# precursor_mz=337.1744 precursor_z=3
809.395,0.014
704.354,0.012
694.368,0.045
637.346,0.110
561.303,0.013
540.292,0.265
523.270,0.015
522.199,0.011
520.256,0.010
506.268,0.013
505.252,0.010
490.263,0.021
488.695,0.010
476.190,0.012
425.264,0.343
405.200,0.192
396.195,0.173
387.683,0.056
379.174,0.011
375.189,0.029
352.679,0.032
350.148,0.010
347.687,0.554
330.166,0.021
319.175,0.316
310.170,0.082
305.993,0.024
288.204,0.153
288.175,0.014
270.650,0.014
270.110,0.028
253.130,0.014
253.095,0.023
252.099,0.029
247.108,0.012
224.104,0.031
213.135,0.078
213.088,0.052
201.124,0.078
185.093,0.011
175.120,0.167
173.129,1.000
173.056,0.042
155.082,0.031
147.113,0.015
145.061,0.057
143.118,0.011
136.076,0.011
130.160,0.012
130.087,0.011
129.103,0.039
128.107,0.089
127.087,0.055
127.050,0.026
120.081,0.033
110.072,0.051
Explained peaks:
- 110.072: H immonium
- 127.087: int. GP-CO
- 145.061: int. DG-CO
- 155.082: int. GP
- 173.056: int. DG
- 173.129: a2
- 175.120: y1
- 185.093: int. PD-CO
- 201.124: b2
- 213.088: int. PD
- 213.135: y3 2+
- 253.095: int. DH
- 270.110: int. DGP
- 270.650: y4 2+
- 288.204: y2
- 310.170: y5-H2O 2+
- 319.175: y5 2+
- 347.687: y6 2+
- 350.148: int. PDH
- 396.195: y7-H2O 2+
- 405.200: y7 2+
- 425.264: y3
- 523.270: y4-NH3
- 540.292: y4
- 637.346: y5
- 694.368: y6
- 809.395: y7
Potential peptides: {"SIDGPDHLR": "high, 99%"}
Molecular formula: C42H68N14O15; Calculated monoisotopic mass: 1008.4989 Da; Share of listed intensity explained: 86%; Source protein: Trafficking protein particle complex subunit 8 (TRAPPC8, Q9Y2L5); Location: 311-319; Taxon: Homo sapiens

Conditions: Source organism: Homo sapiens. Fragmentation technique: HCD.